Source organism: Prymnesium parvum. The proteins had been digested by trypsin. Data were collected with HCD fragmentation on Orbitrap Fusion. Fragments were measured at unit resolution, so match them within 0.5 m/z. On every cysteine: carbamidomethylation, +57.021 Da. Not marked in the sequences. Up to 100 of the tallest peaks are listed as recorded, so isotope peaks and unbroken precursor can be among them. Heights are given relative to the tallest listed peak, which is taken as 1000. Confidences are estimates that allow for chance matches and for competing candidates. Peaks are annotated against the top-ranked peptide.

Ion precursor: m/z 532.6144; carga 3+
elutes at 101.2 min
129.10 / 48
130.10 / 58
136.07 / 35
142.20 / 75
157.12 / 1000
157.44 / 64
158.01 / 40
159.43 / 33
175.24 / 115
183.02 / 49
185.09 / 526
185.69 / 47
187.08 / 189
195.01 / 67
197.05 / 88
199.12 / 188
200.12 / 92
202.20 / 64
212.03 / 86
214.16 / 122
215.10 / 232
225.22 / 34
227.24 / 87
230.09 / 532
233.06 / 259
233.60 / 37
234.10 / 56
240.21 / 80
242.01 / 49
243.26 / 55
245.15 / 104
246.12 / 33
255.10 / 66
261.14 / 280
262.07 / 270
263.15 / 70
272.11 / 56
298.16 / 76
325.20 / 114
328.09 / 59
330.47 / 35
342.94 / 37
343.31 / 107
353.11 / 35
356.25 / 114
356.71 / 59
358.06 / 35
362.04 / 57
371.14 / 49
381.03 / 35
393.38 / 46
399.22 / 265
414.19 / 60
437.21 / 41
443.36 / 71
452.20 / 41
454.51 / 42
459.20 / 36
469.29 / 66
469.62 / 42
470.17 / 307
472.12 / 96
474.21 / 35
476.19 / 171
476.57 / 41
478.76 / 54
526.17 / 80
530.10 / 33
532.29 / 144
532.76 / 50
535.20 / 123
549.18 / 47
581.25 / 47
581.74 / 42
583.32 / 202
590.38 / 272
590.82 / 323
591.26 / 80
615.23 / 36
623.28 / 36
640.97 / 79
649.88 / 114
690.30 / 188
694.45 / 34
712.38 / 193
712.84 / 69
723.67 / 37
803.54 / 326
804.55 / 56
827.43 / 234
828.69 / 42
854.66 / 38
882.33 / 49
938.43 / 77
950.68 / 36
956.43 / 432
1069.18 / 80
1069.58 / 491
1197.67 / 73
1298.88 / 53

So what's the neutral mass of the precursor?
By the relation M = (m/z − 1.00728) × 3, M is 1594.821 Da.

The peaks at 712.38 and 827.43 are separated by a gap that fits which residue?
The spacing of 115.05 matches aspartate (D), whose residue mass is 115.03.

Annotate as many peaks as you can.
y1 (175.24), y4 (470.17), y5 (583.32), y6 (712.38), y6^2 (356.71), y7 (827.43), y7^2 (414.19), y8 (956.43), y8^2 (478.76), y9 (1069.58), y9^2 (535.20), y11^2 (649.88), b2 (185.09), b3 (298.16), y2-NH3 (245.15), y4-H2O (452.20), y6-H2O (694.45), y8-H2O (938.43), a2 or y1-H2O (157.12), y3 or b4 (399.22), b11-H2O^2 or y10-H2O^2 (590.38)

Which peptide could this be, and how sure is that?
ALITQLEDELAHSR, 99%

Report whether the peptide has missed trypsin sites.
No, none.

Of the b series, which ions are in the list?
b2 and b3.

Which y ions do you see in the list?
y1, y4, y5, y6, y7, y8, y9 and y11.